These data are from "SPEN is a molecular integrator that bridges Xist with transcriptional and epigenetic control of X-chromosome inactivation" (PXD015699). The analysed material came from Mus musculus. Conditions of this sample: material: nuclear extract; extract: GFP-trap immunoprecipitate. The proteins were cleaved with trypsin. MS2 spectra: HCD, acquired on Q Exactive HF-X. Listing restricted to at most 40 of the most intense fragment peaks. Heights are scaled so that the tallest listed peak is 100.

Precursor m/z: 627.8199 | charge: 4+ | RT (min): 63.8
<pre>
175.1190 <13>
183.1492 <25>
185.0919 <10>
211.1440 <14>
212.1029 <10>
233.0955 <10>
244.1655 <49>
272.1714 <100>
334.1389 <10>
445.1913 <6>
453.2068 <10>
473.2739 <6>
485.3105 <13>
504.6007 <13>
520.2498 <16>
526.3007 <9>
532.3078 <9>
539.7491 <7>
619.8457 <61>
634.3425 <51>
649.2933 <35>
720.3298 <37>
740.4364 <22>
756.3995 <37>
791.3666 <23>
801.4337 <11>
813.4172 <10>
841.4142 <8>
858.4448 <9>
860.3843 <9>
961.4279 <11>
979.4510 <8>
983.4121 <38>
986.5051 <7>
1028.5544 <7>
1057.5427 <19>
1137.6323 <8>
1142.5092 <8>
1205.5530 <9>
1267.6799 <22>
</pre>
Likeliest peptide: RTFDEAASTYVPIAQQVEAFHK (good)
Mods: none
Chemical formula: C113H170N30O35
Error: +2.4 ppm
Matched intensity: 39%
Bonds covered: 10 of 21
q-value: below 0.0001
Protein's organism: Mus musculus
Observed mass: 2507.250 Da
Order not shown by the fragments: R1-D4, S8-T9, P12-I13, Q16-K22
Fragment ions:
m/z 473.2739: internal-YVPI
m/z 520.2498: b4
m/z 634.3425: y11^2+
m/z 649.2933: b5
m/z 720.3298: b6
m/z 756.3995: y13-H2O^2+
m/z 791.3666: b7
m/z 841.4142: y7-NH3
m/z 858.4448: y7
m/z 860.3843: b8-H2O
m/z 961.4279: b9-H2O
m/z 979.4510: b9
m/z 986.5051: y8
m/z 1057.5427: y9
m/z 1142.5092: b10
m/z 1267.6799: y11